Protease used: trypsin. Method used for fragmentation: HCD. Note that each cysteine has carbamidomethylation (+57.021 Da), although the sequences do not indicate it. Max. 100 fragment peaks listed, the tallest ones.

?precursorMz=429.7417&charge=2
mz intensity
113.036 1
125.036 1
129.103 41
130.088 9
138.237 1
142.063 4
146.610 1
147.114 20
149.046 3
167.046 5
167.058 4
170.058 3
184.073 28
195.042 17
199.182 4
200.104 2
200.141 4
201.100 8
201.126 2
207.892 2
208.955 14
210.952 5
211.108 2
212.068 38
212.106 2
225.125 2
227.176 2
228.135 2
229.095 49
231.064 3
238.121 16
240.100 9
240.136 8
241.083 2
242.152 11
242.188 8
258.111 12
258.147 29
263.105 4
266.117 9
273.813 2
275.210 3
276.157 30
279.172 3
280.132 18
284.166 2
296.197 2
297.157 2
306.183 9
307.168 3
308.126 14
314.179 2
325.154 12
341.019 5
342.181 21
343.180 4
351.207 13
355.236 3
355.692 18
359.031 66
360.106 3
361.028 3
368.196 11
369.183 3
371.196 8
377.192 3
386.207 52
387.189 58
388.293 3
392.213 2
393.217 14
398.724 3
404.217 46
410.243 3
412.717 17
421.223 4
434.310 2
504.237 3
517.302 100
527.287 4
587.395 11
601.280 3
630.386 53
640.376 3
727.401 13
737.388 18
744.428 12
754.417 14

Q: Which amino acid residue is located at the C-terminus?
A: Lysine (K).

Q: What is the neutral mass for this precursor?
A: With 1.00728 as the proton mass, (m/z − 1.00728) × 2 = 857.469 Da.

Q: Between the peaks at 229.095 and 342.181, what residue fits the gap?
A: The gap comes to 113.086. The residue that fits is leucine or isoleucine (L/I), residue mass 113.084.

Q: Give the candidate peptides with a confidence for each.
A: {"NNLIQQ(+0.98)K": "99%"}

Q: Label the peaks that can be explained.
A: 129.10 y1-H2O, 130.09 y1-NH3, 147.11 y1, 199.18 int. LI-CO, 200.14 int. NL-CO, 201.10 a2, 212.07 b2-NH3, 227.18 int. LI, 228.14 int. NL, 229.10 b2, 242.15 int. IQ, 258.11 int. QQ(+0.98), 258.15 y2-H2O, 276.16 y2, 325.15 b3-NH3, 342.18 b3, 355.24 int. LIQ, 371.20 int. IQQ(+0.98), 386.21 y3-H2O, 387.19 y3-NH3, 404.22 y3, 421.22 prec-NH3^2+, 517.30 y4, 630.39 y5, 727.40 y6-NH3, 744.43 y6

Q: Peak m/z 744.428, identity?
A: At m/z 744.428 the ion is y6, which denotes the last 6 residues (NLIQQK), charge 1+.

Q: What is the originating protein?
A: Muscleblind-like protein 1 (MBNL1, Q9NR56), residues 85 to 91 (not unique: other genes encoding it, 2).